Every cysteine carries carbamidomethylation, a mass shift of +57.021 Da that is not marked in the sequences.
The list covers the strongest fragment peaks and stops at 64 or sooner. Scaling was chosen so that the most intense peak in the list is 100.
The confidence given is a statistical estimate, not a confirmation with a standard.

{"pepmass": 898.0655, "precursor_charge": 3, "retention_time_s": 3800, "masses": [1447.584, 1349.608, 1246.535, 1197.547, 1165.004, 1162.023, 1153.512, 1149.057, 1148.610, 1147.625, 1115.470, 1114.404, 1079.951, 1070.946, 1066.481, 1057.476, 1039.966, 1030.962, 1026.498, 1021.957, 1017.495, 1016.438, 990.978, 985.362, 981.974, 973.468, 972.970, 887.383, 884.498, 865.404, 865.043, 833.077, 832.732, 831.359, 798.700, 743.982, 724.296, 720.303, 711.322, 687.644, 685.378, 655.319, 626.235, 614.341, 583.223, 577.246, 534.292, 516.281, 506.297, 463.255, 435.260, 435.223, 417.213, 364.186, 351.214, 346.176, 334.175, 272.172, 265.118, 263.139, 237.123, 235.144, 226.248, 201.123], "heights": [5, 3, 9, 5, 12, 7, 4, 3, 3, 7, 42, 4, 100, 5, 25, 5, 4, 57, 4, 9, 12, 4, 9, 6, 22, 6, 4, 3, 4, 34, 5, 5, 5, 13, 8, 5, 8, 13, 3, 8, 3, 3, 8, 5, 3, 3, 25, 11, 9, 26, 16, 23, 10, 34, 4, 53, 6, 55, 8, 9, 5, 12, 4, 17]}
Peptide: VTYVAPPRPPS[Phospho]PVHEGSEEGSS[Phospho]PR, 95%
Formula: C110H172N32O43P2; Calculated monoisotopic mass: 2691.1731 Da; Bond coverage: 12 of 23; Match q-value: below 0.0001; Stretches of unproven order: P6-R8, P9-S11, P12-V13, G16-E19, G20-S22, P23-R24
Fragment ions: {"201.123": "b2", "235.144": "int(YV-CO)", "237.123": "int(TY-CO)", "263.139": "int(YV)", "265.118": "int(TY)", "272.172": "y2", "334.175": "int(YVA)", "346.176": "b3-H2O", "351.214": "int(PPR)", "364.186": "b3", "435.223": "int(TYVA)", "435.260": "a4", "463.255": "b4", "506.297": "a5", "516.281": "b5-H2O", "534.292": "b5", "577.246": "y11-H3PO4²⁺", "583.223": "y5", "626.235": "y11²⁺", "724.296": "y13²⁺", "831.359": "y22³⁺", "865.043": "y23³⁺", "865.404": "parent-H3PO4³⁺", "884.498": "b8", "887.383": "y9-H3PO4", "985.362": "y9", "1030.962": "y19-H3PO4²⁺", "1066.481": "y20-H3PO4²⁺", "1070.946": "y19-H2O²⁺", "1079.951": "y19²⁺", "1114.404": "y10", "1115.470": "y20²⁺", "1147.625": "b11-H3PO4", "1162.023": "b22-H3PO4²⁺", "1165.004": "y21²⁺", "1197.547": "y22-H3PO4²⁺", "1246.535": "y22²⁺", "1349.608": "y13-H3PO4", "1447.584": "y13"}

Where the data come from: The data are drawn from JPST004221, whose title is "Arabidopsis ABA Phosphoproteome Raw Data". The sample originates from Arabidopsis thaliana. Digestion enzyme: trypsin. The spectra come from Q Exactive, and fragmentation was by HCD.